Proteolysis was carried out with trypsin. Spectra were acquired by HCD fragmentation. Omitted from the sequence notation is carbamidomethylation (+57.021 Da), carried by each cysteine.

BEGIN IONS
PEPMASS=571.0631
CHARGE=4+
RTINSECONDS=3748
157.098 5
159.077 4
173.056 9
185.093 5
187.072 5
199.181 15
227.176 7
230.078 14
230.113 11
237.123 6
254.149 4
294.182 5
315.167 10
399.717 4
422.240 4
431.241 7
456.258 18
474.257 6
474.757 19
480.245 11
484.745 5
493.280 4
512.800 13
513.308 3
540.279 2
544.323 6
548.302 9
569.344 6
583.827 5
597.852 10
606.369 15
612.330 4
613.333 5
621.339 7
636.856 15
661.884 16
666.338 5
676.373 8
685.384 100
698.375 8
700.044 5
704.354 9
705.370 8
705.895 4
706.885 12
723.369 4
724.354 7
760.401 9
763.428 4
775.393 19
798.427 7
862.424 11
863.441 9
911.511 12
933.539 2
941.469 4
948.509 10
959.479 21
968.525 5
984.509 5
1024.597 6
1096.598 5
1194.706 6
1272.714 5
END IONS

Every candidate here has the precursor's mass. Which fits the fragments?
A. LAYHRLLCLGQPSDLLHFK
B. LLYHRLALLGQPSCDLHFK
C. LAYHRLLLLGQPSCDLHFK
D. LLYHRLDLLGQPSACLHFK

Answer: D

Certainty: 0.98
Ions assigned: y8 959.479 | y6 775.393 | b7++ 456.258 | b11++ 661.884 | a2 199.181 | b8++ 512.800 | b7 911.511 | y7 862.424 | y8++ 480.245 | b10++ 597.852 | y5 704.354 | y3 431.241 | b2 227.176 | b8 1024.597 | b9++ 569.344 | y4 544.323 | b10 1194.706 | y2 294.182 | y8-H2O 941.469